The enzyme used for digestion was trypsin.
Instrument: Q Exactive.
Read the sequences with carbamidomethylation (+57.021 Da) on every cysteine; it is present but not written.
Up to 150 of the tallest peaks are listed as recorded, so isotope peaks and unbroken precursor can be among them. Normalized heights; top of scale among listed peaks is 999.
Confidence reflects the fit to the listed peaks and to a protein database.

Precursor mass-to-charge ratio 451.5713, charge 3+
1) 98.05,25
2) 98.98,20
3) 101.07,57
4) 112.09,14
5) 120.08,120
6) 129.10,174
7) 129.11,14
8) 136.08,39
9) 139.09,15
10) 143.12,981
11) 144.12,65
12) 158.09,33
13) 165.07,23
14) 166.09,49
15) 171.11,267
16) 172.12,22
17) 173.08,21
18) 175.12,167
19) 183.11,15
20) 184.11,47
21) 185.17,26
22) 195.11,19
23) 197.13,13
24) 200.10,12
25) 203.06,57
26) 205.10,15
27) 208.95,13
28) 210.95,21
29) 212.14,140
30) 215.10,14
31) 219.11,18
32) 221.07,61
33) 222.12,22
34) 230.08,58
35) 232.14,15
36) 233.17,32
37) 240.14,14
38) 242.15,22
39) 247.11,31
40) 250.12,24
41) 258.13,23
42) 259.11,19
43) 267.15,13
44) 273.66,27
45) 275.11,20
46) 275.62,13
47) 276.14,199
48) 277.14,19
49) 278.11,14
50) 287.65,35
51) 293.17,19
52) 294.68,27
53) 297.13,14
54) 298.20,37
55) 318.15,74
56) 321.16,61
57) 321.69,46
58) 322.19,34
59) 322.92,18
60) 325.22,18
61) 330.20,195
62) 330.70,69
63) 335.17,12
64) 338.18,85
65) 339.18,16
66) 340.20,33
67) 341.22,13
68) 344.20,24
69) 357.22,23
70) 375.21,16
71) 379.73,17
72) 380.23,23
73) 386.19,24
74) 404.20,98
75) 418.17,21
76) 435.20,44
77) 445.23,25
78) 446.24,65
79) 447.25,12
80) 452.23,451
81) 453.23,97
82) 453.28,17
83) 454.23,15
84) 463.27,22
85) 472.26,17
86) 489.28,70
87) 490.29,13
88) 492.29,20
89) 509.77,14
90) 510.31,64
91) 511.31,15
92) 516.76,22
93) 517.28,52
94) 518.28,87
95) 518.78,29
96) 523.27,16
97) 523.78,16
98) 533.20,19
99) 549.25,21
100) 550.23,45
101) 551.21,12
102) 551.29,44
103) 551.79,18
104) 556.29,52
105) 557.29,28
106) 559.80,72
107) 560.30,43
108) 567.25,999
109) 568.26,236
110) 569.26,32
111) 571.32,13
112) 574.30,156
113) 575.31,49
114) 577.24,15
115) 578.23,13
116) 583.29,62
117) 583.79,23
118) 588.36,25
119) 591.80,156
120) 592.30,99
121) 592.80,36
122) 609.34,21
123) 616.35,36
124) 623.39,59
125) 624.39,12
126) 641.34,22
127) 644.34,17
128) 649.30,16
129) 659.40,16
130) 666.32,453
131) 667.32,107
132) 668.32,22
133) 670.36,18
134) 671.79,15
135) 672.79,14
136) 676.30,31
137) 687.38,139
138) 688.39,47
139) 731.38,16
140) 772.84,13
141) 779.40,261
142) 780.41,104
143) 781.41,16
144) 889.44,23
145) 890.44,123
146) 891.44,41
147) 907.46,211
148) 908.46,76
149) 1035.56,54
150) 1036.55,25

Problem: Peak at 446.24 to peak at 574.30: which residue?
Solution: The distance between the peaks is 128.06, which fits the residue mass of glutamine (Q), 128.06.

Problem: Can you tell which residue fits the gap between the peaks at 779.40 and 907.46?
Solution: Gap of 128.06 observed, consistent with residue mass 128.06 for glutamine (Q).

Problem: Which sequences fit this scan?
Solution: {"AVM[+15.9949]KQLVDNYR": 0.99}

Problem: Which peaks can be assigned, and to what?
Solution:
| m/z | ion |
|---|---|
| 101.07 | Imm-Q |
| 112.09 | Imm-R-NH3 |
| 136.08 | Imm-Y |
| 143.12 | a2+ |
| 144.12 | a2+ isotope |
| 158.09 | y1-NH3+ |
| 171.11 | b2+ |
| 172.12 | b2+ isotope |
| 175.12 | y1+ |
| 215.10 | int(VD) |
| 230.08 | int(DN) |
| 242.15 | int(QL) |
| 247.11 | int(VM[+15.9949]) |
| 250.12 | int(NY-CO) |
| 275.62 | y4-NH3++ |
| 276.14 | int(M[+15.9949]K) |
| 277.14 | int(M[+15.9949]K) isotope |
| 278.11 | int(NY) |
| 287.65 | b5++ |
| 318.15 | b3+ |
| 321.16 | y2-NH3+ |
| 338.18 | y2+ |
| 339.18 | y2+ isotope |
| 341.22 | int(QLV) |
| 375.21 | int(VM[+15.9949]K) |
| 404.20 | int(M[+15.9949]KQ) |
| 435.20 | y3-NH3+ |
| 445.23 | y7-H2O++ |
| 446.24 | b4+ |
| 447.25 | b4+ isotope |
| 509.77 | y8-NH3++ |
| 510.31 | b5-CH4SO+ |
| 511.31 | b5-CH4SO+ isotope |
| 517.28 | int(M[+15.9949]KQL) |
| 518.28 | y8++ |
| 518.78 | y8++ isotope |
| 549.25 | y4-H2O+ |
| 550.23 | y4-NH3+ |
| 556.29 | b5-H2O+ |
| 559.80 | y9-CH4SO++ |
| 560.30 | y9-CH4SO++ isotope |
| 567.25 | y4+ |
| 568.26 | y4+ isotope |
| 569.26 | y4+ 2nd isotope |
| 574.30 | b5+ |
| 575.31 | b5+ isotope |
| 583.29 | y9-NH3++ |
| 583.79 | y9-NH3++ isotope |
| 591.80 | y9++ |
| 592.30 | y9++ isotope |
| 592.80 | y9++ 2nd isotope |
| 609.34 | y10-CH4SO++ |
| 623.39 | b6-CH4SO+ |
| 624.39 | b6-CH4SO+ isotope |
| 641.34 | y10++ |
| 649.30 | y5-NH3+ |
| 666.32 | y5+ |
| 667.32 | y5+ isotope |
| 668.32 | y5+ 2nd isotope |
| 670.36 | b6-NH3+ |
| 687.38 | b6+ |
| 688.39 | b6+ isotope |
| 779.40 | y6+ |
| 780.41 | y6+ isotope |
| 781.41 | y6+ 2nd isotope |
| 890.44 | y7-NH3+ |
| 891.44 | y7-NH3+ isotope |
| 907.46 | y7+ |
| 908.46 | y7+ isotope |
| 1035.56 | y8+ |

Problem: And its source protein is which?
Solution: Protein argonaute 1 (AGO1, O04379), residues 227 to 237; it is shared, with other genes numbering 2.